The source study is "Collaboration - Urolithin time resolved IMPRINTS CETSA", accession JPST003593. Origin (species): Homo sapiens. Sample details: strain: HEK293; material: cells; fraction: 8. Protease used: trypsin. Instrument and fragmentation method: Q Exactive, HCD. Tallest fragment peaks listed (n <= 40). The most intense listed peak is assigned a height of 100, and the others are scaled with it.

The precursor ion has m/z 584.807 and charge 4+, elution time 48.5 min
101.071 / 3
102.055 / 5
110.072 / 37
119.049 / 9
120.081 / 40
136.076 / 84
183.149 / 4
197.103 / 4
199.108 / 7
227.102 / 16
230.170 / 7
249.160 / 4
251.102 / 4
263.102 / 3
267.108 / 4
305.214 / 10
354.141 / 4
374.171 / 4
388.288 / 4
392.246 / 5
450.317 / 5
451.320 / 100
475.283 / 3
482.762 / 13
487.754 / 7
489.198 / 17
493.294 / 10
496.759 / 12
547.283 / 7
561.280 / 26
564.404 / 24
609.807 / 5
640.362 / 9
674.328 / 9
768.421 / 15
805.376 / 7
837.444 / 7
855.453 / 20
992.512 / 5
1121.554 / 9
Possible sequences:
#1 (tmtpro)-STFQSHEPEFDYLK(tmtpro) (0.99)
Elemental formula: C95[13C]14H160N20[15N]4O32 | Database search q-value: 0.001 | Termini: one end was not made by the enzyme
Peak identities: [(101.071, "immonium Q"), (102.055, "immonium E"), (110.072, "immonium H"), (120.081, "immonium F"), (136.076, "immonium Y"), (199.108, "int. EP-CO"), (227.102, "int. EP"), (263.102, "int. FD"), (267.108, "int. HE"), (305.214, "whole tag"), (354.141, "int. SHE"), (374.171, "int. PEF"), (392.246, "b(1)"), (451.320, "y(1)"), (475.283, "b(2)-H2O"), (487.754, "b(6)-H2O²⁺"), (489.198, "int. PEFD"), (493.294, "b(2)"), (496.759, "b(6)²⁺"), (561.280, "b(7)²⁺"), (564.404, "y(2)"), (609.807, "b(8)²⁺"), (640.362, "b(3)"), (674.328, "b(9)²⁺"), (768.421, "b(4)"), (805.376, "b(11)²⁺"), (837.444, "b(5)-H2O"), (855.453, "b(5)"), (992.512, "b(6)"), (1121.554, "b(7)")]